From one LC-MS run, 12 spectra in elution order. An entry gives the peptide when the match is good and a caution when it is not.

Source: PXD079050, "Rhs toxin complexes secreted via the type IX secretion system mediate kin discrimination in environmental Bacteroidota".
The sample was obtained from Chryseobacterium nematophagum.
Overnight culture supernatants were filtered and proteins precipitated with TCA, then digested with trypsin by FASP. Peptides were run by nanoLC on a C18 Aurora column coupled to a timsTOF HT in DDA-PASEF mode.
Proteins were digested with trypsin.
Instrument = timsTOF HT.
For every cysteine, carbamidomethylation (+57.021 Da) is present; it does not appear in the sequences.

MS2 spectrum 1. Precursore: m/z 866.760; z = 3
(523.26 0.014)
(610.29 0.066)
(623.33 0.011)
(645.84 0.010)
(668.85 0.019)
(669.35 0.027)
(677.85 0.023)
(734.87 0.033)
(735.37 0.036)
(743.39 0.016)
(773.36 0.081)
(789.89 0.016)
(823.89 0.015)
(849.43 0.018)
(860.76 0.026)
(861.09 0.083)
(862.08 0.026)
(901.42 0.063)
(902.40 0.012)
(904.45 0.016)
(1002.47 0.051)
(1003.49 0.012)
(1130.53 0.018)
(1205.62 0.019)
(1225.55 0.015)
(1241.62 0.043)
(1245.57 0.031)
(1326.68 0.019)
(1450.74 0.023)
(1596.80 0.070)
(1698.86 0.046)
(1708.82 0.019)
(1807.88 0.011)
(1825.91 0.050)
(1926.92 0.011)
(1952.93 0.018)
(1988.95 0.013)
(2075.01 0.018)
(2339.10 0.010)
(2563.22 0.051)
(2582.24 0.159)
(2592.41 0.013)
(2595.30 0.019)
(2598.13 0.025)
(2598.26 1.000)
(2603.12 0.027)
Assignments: 2598.26 (prec) | 861.09 (prec-NH3 3+) | 773.36 (y6) | 1596.80 (b15) | 610.29 (y5) | 901.42 (y7) | 1002.47 (y8) | 1825.91 (b17) | 1241.62 (b12) | 735.37 (b14 2+ iso1) | 734.87 (b14 2+) | 669.35 (b13-NH3 2+) | 860.76 (prec-H2O 3+) | 677.85 (b13 2+) | 1450.74 (b14-H2O) | 668.85 (b13-H2O 2+) | 849.43 (b16 2+) | 1130.53 (y9) | 904.45 (b17-H2O 2+) | 789.89 (b15-H2O 2+) | 823.89 (y14 2+) | 523.26 (y4) | 1988.95 (b18) | 1807.88 (b17-H2O)
Candidates, best first:
1. EGKGHITTQSTTLNQTQYSFNSR | 0.90

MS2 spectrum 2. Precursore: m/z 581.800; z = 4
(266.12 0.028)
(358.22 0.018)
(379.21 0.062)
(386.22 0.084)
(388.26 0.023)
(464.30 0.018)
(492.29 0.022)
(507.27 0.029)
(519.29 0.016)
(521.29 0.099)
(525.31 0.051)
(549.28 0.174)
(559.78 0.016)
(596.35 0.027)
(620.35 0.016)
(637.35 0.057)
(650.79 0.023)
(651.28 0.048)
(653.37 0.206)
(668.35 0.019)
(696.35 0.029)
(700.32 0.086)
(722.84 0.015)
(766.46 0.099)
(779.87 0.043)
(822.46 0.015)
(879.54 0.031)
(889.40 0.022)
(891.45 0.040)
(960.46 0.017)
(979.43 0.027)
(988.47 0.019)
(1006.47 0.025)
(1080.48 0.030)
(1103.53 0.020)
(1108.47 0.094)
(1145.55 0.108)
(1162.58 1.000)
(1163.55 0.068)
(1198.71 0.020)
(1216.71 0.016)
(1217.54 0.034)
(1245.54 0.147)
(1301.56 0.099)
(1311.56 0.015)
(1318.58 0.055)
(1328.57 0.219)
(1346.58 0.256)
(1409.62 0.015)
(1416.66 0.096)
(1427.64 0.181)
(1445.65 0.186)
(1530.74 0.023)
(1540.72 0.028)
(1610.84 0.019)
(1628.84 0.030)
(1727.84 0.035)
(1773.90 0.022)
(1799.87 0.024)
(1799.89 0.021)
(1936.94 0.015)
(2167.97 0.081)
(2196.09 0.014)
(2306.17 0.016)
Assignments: 525.31 (y4) | 891.45 (b8) | 1006.47 (b9) | 388.26 (y3) | 1799.89 (b15) | 988.47 (b9-H2O) | 960.46 (b16-NH3 2+) | 1936.94 (b16) | 2196.09 (y18-NH3)
Candidates, best first:
1. [Gln->pyro-Glu]-QTVDHITLDFDQFKKHIQK | 0.60
2. other | 0.40

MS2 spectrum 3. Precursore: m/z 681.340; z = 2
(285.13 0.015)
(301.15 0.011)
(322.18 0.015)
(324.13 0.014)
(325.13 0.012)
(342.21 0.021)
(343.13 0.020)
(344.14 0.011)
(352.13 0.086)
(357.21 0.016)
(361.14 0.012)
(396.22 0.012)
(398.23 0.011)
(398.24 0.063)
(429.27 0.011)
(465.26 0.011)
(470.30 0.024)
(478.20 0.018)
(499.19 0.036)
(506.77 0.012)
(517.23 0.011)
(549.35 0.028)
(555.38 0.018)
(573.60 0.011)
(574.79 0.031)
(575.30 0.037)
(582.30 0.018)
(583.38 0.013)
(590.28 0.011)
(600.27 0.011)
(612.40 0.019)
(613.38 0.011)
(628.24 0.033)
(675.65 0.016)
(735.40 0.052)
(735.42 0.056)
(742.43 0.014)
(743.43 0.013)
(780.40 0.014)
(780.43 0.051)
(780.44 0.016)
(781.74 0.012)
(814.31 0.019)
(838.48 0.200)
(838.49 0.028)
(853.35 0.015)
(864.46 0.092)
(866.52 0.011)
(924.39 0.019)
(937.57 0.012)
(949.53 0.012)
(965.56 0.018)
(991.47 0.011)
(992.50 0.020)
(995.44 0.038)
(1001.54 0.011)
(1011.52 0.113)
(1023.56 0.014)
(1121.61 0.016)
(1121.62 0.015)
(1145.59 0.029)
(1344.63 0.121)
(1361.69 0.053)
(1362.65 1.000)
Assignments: 838.48 (y8) | 1145.59 (y11) | 343.13 (b4-H2O) | 361.14 (b4) | 1001.54 (y9)
Candidates, best first:
1. TDGSYPEGVLAPR | 0.90

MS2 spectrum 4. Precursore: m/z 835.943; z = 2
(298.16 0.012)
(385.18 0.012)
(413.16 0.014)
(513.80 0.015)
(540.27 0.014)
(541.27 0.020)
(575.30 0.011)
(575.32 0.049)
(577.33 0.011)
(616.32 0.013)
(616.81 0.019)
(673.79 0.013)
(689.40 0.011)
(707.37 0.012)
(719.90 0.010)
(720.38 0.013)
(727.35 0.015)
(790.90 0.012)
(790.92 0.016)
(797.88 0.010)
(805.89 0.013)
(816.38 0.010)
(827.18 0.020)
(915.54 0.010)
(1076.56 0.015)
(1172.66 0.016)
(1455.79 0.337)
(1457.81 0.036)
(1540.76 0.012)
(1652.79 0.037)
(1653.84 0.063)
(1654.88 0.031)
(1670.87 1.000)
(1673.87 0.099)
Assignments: 1670.87 (prec) | 1455.79 (y13) | 575.32 (y5) | 1172.66 (y10) | 513.80 (y9-NH3 2+) | 413.16 (internal PADE) | 540.27 (b10-NH3 2+) | 915.54 (y8)
Candidates, best first:
1. TNPADEKNLIELGTR | 0.90

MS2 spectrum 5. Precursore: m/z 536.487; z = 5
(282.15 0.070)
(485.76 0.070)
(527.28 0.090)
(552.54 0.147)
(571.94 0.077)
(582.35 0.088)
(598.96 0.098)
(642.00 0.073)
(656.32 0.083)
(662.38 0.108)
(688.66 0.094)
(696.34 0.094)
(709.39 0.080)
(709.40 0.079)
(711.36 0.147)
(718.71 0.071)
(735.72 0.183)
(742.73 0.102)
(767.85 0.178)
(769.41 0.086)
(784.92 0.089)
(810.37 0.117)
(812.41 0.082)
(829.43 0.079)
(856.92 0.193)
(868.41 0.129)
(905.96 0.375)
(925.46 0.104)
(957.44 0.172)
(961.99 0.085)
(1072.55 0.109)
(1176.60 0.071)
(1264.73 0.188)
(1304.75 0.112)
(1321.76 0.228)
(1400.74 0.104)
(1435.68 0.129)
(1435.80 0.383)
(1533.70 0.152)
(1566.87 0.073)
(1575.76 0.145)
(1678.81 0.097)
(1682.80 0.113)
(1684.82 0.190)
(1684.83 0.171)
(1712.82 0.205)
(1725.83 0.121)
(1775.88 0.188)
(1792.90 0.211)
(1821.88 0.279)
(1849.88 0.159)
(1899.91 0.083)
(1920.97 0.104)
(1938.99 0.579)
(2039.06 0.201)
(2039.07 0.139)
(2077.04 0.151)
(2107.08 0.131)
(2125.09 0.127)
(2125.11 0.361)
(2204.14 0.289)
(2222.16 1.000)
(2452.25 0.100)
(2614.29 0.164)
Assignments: 2222.16 (y19) | 1938.99 (y16) | 1435.80 (y12) | 905.96 (y15 2+) | 2125.11 (y18) | 2204.14 (y19-H2O) | 1321.76 (y11) | 1792.90 (y15-H2O) | 1264.73 (y10) | 2107.08 (y18-H2O) | 2452.25 (y21) | 527.28 (internal PSVKD) | 582.35 (y9 2+) | 709.40 (y12-H2O 2+)
Candidates, best first:
1. LIETPSVKDEMNGTFRVNHHLLK | 0.90

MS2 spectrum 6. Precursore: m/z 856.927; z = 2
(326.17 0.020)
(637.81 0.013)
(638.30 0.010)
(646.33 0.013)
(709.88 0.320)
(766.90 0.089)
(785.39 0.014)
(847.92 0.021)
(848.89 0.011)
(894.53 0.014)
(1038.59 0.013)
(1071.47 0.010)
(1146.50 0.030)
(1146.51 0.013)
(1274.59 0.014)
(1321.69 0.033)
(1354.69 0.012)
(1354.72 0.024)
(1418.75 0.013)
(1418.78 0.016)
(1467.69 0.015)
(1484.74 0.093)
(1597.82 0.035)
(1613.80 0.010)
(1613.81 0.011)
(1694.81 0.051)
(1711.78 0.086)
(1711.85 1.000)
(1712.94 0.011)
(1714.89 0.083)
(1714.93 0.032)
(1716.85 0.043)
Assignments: 1484.74 (y12) | 1597.82 (y13) | 1146.50 (y9) | 847.92 (prec-H2O 2+) | 326.17 (b3) | 1467.69 (y12-NH3) | 1274.59 (y10) | 637.81 (y10 2+)
Candidates, best first:
1. DLPIKNTAFSQCYR | 0.90

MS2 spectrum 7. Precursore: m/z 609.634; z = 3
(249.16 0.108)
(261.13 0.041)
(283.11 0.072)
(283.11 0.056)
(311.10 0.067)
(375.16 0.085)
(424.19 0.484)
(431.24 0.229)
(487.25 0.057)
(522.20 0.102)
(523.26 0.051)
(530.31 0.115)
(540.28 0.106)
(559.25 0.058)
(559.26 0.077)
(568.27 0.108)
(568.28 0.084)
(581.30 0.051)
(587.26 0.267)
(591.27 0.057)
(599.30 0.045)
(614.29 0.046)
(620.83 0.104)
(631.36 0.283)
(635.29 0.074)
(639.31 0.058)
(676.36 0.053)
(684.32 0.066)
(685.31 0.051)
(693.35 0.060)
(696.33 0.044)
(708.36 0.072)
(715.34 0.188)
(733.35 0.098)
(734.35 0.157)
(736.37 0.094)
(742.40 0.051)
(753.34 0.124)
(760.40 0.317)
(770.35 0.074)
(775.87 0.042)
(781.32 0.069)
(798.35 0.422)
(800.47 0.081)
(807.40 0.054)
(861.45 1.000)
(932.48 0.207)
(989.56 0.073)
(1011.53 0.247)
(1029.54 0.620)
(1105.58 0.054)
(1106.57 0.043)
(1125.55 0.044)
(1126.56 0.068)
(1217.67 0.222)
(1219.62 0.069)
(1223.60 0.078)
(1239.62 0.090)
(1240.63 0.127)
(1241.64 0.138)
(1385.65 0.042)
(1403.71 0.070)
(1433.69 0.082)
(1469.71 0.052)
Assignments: 861.45 (y7) | 1029.54 (y9) | 424.19 (b3) | 798.35 (b6) | 760.40 (y6) | 631.36 (y5) | 587.26 (b4) | 1011.53 (y9-H2O) | 431.24 (y3) | 932.48 (y8) | 734.35 (b6-CH4SO) | 1241.64 (y11 iso1) | 1240.63 (y11) | 530.31 (y4) | 249.16 (a2) | 620.83 (y11 2+) | 522.20 (internal M[Oxidation]YPN) | 1223.60 (y11-NH3) | 770.35 (a6) | 1403.71 (y12) | 781.32 (b6-NH3) | 1126.56 (y10-NH3) | 684.32 (b5) | 693.35 (y12-H2O 2+) | 1469.71 (b13-CH4SO) | 523.26 (b4-CH4SO) | 742.40 (y6-H2O) | 599.30 (internal PATETV) | 775.87 (y13 2+) | 261.13 (internal IM[Oxidation])
Candidates, best first:
1. YIM[Oxidation]YPNPATETVHFK | 0.99

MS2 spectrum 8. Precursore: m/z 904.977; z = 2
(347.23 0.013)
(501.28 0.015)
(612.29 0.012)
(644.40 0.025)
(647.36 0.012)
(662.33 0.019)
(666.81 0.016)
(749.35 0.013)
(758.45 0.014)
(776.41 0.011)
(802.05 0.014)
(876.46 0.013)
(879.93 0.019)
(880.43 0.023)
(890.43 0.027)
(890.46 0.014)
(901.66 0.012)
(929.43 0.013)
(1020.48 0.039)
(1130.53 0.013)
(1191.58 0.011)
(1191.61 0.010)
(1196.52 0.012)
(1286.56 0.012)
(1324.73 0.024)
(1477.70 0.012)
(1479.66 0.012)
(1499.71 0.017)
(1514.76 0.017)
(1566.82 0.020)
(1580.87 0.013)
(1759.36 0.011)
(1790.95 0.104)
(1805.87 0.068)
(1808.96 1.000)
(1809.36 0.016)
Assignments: 1808.96 (prec) | 644.40 (y6) | 1324.73 (y12) | 1566.82 (y15) | 666.81 (b13-NH3 2+) | 758.45 (y7) | 347.23 (y3)
Candidates, best first:
1. EIGNAGSFFKNPSISLK | 0.90

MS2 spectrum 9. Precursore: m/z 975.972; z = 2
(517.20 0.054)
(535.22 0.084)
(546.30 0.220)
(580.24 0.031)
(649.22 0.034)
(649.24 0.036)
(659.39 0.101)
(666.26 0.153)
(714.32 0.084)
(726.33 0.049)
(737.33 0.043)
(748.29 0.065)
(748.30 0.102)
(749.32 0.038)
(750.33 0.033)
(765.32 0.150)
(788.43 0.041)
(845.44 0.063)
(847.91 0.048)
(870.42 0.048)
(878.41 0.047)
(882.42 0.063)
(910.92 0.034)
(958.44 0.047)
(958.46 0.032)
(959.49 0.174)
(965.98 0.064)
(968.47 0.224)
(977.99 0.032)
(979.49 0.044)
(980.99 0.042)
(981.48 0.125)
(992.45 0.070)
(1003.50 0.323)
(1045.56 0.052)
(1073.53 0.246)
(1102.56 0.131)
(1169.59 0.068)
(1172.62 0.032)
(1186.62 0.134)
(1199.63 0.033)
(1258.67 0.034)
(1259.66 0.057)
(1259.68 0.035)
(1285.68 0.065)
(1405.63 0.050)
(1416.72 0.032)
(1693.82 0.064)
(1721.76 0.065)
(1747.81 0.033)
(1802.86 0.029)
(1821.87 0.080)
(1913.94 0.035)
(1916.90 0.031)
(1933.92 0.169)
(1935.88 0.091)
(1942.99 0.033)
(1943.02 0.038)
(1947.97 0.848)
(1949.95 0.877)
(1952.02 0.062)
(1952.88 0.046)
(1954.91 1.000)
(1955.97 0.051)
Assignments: 1073.53 (y11) | 546.30 (y6) | 959.49 (y10) | 666.26 (b6) | 765.32 (b7) | 1186.62 (y12) | 748.30 (b7-NH3) | 659.39 (y7) | 535.22 (b5) | 992.45 (b9) | 1169.59 (y12-NH3) | 1285.68 (y13) | 517.20 (b5-H2O) | 1405.63 (b13) | 847.91 (y16 2+) | 878.41 (b8) | 737.33 (a7) | 788.43 (y8) | 649.22 (b6-NH3) | 1416.72 (y14)
Candidates, best first:
1. ANAYDMVLNGNEIGGGSIR | 0.99

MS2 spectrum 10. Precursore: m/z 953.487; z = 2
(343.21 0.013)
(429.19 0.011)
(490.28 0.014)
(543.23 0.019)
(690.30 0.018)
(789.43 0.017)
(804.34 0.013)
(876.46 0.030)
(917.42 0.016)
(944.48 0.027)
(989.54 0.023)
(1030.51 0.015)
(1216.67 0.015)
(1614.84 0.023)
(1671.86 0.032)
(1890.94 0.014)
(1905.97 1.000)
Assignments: 1905.97 (prec) | 1671.86 (y15) | 876.46 (y8) | 944.48 (prec-H2O 2+) | 989.54 (y9) | 1614.84 (y14) | 543.23 (b5) | 690.30 (b6) | 789.43 (y7) | 917.42 (b8) | 1030.51 (b9) | 1216.67 (y11) | 490.28 (y4) | 343.21 (y3) | 804.34 (b7) | 429.19 (b4)
Candidates, best first:
1. AYGHNFNLLSGEIFPAR | 0.99

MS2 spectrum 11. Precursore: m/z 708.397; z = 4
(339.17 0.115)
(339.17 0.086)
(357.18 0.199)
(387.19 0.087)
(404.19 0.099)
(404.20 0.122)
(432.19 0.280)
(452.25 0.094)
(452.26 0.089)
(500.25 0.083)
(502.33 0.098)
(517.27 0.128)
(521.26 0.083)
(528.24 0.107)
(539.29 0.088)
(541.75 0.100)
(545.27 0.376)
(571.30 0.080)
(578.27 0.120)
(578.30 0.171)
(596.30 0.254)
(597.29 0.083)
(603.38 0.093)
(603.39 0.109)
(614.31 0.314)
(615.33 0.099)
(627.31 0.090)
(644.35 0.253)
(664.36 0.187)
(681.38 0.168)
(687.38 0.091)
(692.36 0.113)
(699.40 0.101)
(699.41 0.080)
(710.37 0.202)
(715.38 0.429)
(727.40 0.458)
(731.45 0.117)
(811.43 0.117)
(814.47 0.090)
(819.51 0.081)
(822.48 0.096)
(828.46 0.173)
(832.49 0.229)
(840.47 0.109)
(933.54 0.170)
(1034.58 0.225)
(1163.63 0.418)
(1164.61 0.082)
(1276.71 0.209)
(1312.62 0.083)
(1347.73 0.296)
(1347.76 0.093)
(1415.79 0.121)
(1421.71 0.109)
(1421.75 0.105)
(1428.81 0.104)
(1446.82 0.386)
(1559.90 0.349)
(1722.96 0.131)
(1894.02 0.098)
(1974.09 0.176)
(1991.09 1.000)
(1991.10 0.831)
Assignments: 1991.09 (y18) | 727.40 (b7) | 1163.63 (y10) | 1446.82 (y13) | 545.27 (internal PGNYI) | 1559.90 (y14) | 614.31 (b6) | 432.19 (internal PGNY) | 596.30 (b6-H2O) | 832.49 (y7) | 1034.58 (y9) | 1276.71 (y11) | 710.37 (b7-NH3) | 357.18 (b3) | 664.36 (y18 3+) | 933.54 (y8) | 1722.96 (y15) | 1415.79 (prec 2+) | 731.45 (y6) | 339.17 (b3-H2O) | 840.47 (b8) | 1428.81 (y13-H2O) | 699.40 (a7) | 502.33 (y4) | 1894.02 (y17) | 822.48 (b8-H2O) | 452.25 (b4-H2O) | 1347.76 (y12) | 603.38 (y5) | 814.47 (y7-H2O) | 539.29 (b5-H2O) | 597.29 (b6-NH3)
Candidates, best first:
1. EINLSGIIPGNYIVAIETTTQTINKK | 0.99

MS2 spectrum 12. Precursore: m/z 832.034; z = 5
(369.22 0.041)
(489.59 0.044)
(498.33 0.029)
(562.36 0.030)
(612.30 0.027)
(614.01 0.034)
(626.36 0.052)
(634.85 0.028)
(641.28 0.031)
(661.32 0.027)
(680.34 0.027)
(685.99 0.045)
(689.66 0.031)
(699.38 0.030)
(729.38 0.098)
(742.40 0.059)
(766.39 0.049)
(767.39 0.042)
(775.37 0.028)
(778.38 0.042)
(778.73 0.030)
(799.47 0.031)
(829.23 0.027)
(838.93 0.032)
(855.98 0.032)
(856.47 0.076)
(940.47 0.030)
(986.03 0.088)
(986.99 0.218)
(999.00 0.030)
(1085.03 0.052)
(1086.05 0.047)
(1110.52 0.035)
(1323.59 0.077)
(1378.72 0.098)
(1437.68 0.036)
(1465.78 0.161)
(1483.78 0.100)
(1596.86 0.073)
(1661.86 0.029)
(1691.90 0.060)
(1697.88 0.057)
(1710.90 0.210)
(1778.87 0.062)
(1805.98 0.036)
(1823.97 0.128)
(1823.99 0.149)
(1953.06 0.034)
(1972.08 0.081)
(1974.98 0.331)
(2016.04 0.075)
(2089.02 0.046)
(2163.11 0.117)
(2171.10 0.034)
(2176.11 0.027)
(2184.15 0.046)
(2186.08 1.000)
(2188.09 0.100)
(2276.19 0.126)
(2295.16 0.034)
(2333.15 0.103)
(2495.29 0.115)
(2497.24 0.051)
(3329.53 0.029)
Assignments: 2186.08 (y19) | 1974.98 (y17) | 1710.90 (b15) | 1465.78 (b13-H2O) | 1823.99 (b16) | 2333.15 (y20) | 1483.78 (b13) | 1378.72 (b12-H2O) | 986.03 (b17 2+) | 1596.86 (b14) | 1778.87 (y15) | 742.40 (b13 2+) | 1085.03 (y19-NH3 2+) | 626.36 (b5) | 2089.02 (y18) | 778.38 (y20 3+) | 1805.98 (b16-H2O) | 1437.68 (y12) | 1953.06 (b17-H2O) | 641.28 (y5)
Candidates, best first:
1. ERLINDTKDPITSINLFPNPVIDILHVTNMTSEDYK | 0.90
Probable co-eluting peptide: NTLFGFLESIDAYSLGKPSIYR, 3+, precursor 831.10. Ions: 680.34 (b6) | 2016.04 (y18) | 2163.11 (y19) | 2276.19 (y20)